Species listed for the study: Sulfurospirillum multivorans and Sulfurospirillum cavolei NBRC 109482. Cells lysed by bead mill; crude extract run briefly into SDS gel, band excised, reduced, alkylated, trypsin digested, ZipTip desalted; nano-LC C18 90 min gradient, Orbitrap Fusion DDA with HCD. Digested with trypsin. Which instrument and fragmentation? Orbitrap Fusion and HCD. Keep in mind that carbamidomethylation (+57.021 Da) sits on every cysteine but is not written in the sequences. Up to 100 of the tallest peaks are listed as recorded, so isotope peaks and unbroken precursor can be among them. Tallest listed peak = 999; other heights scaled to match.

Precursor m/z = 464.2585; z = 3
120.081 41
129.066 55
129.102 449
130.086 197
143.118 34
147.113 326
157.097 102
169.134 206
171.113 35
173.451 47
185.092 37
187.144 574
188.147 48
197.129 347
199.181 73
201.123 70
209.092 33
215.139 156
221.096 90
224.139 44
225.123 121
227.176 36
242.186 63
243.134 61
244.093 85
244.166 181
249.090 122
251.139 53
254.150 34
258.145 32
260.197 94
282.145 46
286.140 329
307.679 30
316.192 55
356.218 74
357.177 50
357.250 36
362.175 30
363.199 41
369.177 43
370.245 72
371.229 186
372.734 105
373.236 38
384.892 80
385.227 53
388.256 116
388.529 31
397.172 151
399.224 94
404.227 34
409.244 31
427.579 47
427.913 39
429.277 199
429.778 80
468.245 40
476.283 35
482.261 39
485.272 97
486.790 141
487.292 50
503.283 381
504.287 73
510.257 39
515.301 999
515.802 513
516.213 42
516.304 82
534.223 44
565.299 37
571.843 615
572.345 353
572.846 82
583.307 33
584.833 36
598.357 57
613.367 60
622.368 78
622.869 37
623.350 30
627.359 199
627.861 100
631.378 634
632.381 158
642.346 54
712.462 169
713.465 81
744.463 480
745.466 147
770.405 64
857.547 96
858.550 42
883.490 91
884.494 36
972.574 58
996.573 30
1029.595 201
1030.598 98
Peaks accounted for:
147.113	y1
260.197	y2
388.256	y3
503.283	y4
631.378	y5
316.192	y5^2+
744.463	y6
372.734	y6^2+
857.547	y7
429.277	y7^2+
972.574	y8
486.790	y8^2+
1029.595	y9
515.301	y9^2+
571.843	y10^2+
622.368	y11^2+
249.090	b2
362.175	b3
534.223	b5
129.102	y1-H2O
130.086	y1-NH3
242.186	y2-H2O
370.245	y3-H2O
371.229	y3-NH3
485.272	y4-H2O
613.367	y5-H2O
307.679	y5-NH3^2+
185.092	b2-CH4SO
516.213	b5-H2O
583.307	b6-CH4SO
221.096	a2
143.118	internal-LG-CO
171.113	internal-LG
187.144	internal-TL-CO
197.129	internal-TL-H2O
199.181	internal-IL-CO
215.139	internal-TL
227.176	internal-IL
244.093	internal-DQ
286.140	internal-LGD
357.177	internal-DQL
399.224	internal-LGDI
188.147	internal-TL-CO isotope
373.236	y6^2+ isotope
429.778	y7^2+ isotope
487.292	y8^2+ isotope
504.287	y4 isotope
515.802	y9^2+ isotope
516.304	y9^2+ 2nd isotope
572.345	y10^2+ isotope
572.846	y10^2+ 2nd isotope
622.869	y11^2+ isotope
632.381	y5 isotope
745.466	y6 isotope
858.550	y7 isotope
1030.598	y9 isotope
Top hit: M(+15.99)TLGDILKDQLK
Confidence in the match: confident
Error: -0.1 ppm
Intensity explained: 77%
Backbone bonds with an ion: 11 of 11
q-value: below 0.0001
Precursor neutral mass: 1389.754 Da